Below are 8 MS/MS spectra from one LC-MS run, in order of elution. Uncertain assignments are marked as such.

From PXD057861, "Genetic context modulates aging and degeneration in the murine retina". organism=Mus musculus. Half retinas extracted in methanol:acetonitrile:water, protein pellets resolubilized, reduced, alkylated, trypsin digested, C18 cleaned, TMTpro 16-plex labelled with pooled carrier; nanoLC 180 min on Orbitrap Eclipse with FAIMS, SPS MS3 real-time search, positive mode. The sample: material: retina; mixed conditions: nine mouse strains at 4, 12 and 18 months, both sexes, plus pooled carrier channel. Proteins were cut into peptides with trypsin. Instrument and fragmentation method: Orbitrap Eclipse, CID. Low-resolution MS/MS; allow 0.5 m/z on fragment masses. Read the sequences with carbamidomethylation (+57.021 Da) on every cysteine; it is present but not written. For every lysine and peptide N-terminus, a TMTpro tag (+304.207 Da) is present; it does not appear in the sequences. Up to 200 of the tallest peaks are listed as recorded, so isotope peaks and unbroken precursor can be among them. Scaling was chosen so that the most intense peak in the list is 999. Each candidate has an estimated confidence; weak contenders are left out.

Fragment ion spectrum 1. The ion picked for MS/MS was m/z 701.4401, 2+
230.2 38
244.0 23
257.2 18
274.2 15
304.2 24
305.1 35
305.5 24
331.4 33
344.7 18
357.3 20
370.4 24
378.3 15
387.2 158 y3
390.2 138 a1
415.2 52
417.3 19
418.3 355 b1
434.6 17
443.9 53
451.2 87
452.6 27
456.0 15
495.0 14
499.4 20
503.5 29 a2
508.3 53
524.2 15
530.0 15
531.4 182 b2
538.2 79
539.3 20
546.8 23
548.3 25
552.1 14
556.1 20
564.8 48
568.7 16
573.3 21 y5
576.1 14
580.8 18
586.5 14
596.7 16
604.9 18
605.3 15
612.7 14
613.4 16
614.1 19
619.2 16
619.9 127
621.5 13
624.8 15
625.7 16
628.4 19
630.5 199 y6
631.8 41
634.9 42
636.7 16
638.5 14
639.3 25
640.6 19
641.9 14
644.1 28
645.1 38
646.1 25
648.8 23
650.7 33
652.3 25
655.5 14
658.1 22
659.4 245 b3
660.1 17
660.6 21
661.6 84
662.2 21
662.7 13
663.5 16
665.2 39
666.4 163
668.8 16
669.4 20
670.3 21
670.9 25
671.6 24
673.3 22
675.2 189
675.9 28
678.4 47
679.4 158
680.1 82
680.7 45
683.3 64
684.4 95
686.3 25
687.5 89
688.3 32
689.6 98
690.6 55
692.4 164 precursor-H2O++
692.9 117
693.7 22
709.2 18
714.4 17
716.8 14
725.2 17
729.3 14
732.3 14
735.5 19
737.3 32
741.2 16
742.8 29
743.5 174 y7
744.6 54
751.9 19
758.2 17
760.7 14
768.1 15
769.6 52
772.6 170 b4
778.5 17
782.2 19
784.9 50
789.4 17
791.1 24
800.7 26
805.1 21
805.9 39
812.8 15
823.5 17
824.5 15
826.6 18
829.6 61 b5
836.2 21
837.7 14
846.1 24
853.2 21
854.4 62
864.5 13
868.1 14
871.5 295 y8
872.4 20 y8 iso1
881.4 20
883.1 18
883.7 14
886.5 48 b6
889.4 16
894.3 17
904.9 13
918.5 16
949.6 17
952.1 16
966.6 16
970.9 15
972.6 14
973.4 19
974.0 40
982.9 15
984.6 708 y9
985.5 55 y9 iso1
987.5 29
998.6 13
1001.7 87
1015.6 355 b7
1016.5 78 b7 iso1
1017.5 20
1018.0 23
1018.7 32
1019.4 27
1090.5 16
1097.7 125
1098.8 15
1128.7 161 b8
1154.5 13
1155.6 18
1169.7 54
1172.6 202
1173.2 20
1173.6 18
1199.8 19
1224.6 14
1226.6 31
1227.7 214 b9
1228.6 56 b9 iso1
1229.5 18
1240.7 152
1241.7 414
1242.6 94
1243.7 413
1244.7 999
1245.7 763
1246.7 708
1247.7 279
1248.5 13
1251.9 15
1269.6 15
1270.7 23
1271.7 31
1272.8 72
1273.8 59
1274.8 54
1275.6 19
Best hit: LLQLGGELVR (confidence 99%)
Chemical formula: C57[13C]7H113N15[15N]2O17; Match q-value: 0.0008; Specificity: one end was not made by the enzyme

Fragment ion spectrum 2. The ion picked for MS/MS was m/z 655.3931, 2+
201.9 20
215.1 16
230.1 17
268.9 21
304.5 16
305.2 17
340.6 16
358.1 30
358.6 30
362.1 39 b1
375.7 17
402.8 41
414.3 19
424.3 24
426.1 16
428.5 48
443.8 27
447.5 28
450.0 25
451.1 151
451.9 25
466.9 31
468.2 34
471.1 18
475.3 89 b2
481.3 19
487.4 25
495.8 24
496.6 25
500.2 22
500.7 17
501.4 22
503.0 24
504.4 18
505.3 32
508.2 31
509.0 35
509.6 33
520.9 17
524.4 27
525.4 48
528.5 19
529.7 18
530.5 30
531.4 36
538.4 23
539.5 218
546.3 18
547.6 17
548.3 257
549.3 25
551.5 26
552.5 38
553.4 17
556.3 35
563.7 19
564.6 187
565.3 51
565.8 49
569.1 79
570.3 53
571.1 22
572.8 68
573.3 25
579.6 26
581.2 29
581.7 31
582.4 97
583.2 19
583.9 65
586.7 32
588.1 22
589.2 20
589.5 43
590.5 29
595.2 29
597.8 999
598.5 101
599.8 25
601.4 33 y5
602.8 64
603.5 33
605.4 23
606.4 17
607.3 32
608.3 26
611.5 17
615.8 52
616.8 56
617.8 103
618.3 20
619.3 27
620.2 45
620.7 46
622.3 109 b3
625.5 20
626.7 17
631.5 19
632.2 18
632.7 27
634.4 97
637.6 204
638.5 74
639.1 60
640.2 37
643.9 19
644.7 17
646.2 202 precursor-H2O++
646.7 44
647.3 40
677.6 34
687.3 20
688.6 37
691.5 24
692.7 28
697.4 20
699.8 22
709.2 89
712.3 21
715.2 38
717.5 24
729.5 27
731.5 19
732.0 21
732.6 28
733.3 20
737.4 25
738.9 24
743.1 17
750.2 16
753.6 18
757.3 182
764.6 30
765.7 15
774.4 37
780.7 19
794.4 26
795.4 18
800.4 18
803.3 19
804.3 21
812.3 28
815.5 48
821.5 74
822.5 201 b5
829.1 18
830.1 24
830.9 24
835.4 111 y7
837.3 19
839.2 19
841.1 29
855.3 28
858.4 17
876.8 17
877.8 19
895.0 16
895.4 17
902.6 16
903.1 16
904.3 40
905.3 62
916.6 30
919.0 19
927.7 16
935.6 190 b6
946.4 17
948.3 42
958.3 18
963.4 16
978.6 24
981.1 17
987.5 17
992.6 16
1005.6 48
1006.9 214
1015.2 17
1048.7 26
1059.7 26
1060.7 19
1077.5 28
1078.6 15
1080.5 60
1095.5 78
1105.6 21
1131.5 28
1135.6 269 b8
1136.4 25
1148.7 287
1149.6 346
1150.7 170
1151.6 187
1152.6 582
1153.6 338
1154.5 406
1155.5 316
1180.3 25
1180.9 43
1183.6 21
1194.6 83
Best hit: GLFSLLAER (confidence 90%)
Chemical formula: C54[13C]7H101N13[15N]2O16; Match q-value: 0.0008; Specificity: one end was not made by the enzyme

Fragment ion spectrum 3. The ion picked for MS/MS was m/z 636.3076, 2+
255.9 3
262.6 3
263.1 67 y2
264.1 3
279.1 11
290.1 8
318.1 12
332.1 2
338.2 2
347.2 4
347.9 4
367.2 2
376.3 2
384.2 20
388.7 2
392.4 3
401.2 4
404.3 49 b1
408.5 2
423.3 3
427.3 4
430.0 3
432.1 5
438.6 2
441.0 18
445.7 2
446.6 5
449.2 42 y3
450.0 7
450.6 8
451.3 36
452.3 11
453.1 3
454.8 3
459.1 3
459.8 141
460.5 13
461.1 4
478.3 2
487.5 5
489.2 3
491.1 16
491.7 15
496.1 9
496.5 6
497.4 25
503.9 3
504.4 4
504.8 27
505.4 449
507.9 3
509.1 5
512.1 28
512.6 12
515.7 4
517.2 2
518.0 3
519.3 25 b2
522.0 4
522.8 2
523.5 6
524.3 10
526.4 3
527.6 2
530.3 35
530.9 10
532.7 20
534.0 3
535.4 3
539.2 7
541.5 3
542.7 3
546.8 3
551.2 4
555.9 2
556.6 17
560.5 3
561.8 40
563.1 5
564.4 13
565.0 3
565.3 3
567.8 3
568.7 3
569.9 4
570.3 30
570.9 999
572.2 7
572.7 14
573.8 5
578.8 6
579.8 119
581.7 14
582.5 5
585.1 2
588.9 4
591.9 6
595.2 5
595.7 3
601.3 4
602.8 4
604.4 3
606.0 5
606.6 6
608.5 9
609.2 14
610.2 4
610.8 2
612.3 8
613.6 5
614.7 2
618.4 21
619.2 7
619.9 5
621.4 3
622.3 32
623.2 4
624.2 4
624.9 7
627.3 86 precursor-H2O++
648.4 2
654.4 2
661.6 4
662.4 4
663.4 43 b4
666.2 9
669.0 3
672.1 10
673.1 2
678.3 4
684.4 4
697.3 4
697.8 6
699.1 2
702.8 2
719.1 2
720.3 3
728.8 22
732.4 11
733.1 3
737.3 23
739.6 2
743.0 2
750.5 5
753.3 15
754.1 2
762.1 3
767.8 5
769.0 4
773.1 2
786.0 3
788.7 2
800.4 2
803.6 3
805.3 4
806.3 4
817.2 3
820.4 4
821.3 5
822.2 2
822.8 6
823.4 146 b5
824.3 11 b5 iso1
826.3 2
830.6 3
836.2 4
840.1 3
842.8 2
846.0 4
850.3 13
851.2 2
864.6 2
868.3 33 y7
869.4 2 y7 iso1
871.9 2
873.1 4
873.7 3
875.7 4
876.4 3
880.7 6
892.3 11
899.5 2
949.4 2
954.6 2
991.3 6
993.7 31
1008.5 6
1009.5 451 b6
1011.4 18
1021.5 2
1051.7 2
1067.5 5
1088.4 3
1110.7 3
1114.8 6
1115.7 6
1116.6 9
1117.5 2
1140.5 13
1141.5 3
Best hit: VDSGCWML (confidence 99%)
Chemical formula: C49[13C]7H87N11[15N]2O16S2; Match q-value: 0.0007; Specificity: one end was not made by the enzyme

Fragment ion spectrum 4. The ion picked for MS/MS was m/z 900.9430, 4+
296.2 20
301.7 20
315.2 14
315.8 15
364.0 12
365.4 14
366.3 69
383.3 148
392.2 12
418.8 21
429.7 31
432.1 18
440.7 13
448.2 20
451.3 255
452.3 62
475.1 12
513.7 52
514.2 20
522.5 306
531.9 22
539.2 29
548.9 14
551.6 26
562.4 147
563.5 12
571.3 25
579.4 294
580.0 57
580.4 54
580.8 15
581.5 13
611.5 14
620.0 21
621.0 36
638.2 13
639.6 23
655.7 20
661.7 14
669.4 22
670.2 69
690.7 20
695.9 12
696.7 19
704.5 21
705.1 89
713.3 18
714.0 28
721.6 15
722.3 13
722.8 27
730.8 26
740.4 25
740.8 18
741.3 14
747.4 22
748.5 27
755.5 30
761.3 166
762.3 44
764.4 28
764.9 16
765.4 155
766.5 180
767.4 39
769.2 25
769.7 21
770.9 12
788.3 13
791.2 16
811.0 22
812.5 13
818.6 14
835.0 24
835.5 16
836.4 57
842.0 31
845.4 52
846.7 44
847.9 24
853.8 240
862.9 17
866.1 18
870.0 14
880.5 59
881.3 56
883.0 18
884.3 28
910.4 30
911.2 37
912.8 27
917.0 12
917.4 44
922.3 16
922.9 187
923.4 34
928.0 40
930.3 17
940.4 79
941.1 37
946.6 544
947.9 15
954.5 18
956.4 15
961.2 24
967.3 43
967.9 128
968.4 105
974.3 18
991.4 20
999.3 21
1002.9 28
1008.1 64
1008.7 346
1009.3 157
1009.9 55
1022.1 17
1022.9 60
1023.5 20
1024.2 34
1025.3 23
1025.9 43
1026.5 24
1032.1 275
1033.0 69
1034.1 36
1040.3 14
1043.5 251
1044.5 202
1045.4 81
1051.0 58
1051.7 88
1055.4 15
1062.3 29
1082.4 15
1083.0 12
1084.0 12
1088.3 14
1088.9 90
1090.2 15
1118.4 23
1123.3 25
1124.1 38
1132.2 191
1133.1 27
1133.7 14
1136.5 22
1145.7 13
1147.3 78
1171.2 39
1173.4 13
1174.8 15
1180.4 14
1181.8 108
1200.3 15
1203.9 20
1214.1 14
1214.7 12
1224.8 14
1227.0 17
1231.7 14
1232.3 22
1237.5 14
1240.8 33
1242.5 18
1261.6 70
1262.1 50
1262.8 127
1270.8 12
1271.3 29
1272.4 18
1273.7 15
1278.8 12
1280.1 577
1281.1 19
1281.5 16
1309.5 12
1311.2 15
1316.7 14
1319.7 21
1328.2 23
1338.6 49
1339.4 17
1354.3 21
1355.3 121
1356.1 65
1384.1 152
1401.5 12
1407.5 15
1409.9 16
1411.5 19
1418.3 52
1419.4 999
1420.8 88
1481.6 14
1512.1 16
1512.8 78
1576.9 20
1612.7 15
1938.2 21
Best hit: not identified

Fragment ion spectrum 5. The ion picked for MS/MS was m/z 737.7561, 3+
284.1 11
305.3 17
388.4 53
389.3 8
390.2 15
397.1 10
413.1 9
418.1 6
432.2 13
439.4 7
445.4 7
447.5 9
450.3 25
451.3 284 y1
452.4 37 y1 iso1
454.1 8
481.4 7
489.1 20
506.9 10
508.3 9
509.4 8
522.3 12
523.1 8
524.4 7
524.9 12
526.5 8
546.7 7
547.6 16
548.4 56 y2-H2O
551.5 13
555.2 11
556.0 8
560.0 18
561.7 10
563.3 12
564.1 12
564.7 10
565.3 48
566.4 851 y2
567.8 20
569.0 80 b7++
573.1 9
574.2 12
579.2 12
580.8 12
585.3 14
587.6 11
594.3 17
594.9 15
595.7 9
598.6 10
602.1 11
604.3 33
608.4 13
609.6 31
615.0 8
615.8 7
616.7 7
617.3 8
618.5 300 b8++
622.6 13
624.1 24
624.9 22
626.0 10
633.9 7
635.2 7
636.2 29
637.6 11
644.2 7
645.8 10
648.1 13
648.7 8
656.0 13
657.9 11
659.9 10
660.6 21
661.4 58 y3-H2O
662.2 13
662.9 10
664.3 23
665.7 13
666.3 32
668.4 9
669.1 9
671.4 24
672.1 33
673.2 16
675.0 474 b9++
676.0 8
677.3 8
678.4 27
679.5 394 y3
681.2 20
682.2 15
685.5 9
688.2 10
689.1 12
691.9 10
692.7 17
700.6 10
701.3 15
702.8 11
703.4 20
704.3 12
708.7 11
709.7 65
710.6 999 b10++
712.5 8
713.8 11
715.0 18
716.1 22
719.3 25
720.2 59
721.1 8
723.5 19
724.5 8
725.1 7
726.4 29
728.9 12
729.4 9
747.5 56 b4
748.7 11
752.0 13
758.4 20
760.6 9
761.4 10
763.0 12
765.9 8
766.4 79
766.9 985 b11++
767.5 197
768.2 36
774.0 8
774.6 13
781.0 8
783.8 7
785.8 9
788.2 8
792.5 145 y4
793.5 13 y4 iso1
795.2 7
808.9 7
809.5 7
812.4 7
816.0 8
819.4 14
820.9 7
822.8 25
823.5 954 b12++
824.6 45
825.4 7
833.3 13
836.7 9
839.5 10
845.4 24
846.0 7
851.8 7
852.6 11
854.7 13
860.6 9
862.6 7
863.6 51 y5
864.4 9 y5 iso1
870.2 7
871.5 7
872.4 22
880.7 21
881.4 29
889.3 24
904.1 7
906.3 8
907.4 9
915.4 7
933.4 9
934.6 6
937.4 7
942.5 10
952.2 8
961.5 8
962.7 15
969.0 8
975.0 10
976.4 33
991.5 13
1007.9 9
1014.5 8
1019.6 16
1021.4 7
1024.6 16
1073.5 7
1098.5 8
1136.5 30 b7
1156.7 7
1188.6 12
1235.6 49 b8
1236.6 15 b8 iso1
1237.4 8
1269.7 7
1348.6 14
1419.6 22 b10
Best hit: LETVCNDVLALLDK (confidence 99%)
Chemical formula: C85[13C]14H169N19[15N]4O30S; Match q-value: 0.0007; Specificity: one end was not made by the enzyme

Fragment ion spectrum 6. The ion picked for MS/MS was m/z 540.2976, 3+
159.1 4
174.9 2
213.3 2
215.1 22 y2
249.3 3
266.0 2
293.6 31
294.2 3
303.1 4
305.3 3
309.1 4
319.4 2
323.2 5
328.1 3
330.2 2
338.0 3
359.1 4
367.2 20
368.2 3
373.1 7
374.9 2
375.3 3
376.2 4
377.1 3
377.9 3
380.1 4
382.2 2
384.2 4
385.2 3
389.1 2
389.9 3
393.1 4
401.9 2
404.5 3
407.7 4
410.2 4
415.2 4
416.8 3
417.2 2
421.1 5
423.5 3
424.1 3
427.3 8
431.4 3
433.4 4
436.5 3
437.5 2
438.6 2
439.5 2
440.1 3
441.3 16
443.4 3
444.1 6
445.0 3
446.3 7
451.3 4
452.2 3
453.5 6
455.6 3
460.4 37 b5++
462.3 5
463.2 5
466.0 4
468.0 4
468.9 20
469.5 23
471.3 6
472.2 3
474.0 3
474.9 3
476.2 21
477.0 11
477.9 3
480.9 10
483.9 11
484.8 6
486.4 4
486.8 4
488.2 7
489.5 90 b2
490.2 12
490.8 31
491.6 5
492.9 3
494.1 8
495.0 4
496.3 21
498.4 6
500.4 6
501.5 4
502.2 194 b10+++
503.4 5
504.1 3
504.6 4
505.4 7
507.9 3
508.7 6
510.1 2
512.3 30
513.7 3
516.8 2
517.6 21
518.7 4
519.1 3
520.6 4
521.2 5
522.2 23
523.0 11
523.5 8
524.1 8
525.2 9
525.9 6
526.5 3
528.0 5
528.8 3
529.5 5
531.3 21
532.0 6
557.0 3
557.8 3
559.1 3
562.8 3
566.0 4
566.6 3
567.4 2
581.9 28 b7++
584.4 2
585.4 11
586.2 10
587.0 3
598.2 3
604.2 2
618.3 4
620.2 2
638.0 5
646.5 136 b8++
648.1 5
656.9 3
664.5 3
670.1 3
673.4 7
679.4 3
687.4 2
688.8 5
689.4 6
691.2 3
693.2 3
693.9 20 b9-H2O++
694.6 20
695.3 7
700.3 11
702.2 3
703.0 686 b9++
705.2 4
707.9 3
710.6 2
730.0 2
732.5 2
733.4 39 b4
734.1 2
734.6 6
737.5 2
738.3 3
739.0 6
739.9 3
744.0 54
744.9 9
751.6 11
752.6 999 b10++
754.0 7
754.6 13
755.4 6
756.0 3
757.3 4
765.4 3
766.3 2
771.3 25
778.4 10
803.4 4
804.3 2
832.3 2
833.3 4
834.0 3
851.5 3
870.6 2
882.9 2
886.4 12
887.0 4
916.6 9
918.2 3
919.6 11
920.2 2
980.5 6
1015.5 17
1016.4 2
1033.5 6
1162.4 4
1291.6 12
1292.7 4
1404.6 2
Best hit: ALPFWNEEIVP (confidence 90%)
Chemical formula: C72[13C]7H116N14[15N]2O20; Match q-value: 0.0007; Specificity: one end was not made by the enzyme

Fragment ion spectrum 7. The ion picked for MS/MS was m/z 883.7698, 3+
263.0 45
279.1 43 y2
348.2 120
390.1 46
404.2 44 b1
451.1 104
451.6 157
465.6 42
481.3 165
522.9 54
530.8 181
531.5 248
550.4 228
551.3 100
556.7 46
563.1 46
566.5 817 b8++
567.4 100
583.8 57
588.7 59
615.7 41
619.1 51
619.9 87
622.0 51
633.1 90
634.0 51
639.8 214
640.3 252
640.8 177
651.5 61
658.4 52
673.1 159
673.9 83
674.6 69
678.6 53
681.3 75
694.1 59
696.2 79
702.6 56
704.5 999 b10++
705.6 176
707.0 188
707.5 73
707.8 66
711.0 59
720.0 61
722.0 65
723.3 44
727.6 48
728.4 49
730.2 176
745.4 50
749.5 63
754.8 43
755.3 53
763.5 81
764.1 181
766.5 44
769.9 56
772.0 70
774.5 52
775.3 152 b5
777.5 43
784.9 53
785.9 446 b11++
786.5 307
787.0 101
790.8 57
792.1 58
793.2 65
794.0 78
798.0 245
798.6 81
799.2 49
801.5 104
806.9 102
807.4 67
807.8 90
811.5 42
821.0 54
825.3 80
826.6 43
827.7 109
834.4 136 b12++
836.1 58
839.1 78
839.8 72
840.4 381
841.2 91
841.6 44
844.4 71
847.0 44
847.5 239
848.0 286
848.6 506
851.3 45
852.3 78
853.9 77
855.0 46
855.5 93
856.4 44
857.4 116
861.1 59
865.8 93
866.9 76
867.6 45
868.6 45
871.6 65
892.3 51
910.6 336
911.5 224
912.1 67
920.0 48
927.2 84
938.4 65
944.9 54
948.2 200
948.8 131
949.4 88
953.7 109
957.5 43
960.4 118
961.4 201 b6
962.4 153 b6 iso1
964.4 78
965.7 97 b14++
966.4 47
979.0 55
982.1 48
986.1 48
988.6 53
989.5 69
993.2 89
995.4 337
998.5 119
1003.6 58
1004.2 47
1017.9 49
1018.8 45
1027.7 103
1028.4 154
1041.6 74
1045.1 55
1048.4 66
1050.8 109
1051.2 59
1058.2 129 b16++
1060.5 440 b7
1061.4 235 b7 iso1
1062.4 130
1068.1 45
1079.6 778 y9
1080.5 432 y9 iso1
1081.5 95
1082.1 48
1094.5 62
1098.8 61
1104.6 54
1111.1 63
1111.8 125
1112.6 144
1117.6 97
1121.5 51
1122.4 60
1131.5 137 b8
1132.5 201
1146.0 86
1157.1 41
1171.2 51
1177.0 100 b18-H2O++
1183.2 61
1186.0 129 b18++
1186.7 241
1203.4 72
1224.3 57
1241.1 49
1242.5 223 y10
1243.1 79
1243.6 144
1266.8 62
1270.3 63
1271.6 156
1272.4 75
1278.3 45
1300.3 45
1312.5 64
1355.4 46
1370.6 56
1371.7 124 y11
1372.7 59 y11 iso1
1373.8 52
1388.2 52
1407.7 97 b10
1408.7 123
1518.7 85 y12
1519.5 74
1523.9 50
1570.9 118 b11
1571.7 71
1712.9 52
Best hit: VENGAWVAFEYPDFQGQQFI (confidence 90%)
Chemical formula: C119[13C]7H174N26[15N]2O35; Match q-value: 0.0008; Specificity: one end was not made by the enzyme

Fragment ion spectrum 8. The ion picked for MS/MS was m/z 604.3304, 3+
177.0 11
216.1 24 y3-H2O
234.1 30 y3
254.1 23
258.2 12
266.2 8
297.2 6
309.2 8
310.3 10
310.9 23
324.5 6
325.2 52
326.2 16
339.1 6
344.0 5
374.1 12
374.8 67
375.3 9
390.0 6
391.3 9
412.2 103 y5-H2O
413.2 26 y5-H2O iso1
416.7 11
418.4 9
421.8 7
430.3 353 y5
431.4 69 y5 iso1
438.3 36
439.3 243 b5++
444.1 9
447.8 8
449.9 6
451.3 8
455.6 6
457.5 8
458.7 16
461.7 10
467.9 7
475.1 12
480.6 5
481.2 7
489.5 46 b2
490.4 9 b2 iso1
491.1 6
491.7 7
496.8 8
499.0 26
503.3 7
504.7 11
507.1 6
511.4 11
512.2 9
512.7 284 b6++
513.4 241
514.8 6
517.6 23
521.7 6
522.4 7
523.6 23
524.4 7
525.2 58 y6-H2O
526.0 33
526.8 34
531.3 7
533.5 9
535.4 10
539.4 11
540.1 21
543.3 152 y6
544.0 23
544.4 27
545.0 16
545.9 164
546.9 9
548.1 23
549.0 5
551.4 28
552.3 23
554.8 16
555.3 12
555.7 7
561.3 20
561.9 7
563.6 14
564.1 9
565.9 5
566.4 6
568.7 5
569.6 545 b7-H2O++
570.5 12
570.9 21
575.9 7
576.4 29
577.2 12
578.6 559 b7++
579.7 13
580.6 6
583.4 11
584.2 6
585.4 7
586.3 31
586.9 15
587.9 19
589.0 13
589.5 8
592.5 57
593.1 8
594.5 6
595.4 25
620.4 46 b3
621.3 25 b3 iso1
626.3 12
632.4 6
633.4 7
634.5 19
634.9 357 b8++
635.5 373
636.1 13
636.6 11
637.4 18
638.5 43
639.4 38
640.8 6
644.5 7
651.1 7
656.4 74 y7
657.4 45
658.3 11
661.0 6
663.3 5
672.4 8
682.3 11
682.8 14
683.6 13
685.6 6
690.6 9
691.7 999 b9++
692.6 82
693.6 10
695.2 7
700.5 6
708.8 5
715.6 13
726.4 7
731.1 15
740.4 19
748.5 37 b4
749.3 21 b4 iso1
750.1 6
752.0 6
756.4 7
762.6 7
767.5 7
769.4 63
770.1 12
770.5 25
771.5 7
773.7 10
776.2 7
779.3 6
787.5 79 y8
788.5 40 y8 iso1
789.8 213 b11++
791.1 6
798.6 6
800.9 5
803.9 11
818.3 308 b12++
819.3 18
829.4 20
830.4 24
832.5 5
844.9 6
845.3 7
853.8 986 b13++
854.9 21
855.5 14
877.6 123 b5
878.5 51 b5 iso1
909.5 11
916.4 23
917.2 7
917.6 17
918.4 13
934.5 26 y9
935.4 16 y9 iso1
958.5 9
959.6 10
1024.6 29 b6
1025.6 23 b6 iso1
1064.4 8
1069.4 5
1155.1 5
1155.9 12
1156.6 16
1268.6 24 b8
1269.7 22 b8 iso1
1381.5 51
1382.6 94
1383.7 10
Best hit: LAMQEFMILPVGAS (confidence 90%)
Chemical formula: C76[13C]7H136N16[15N]2O22S2; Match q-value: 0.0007; Specificity: one end was not made by the enzyme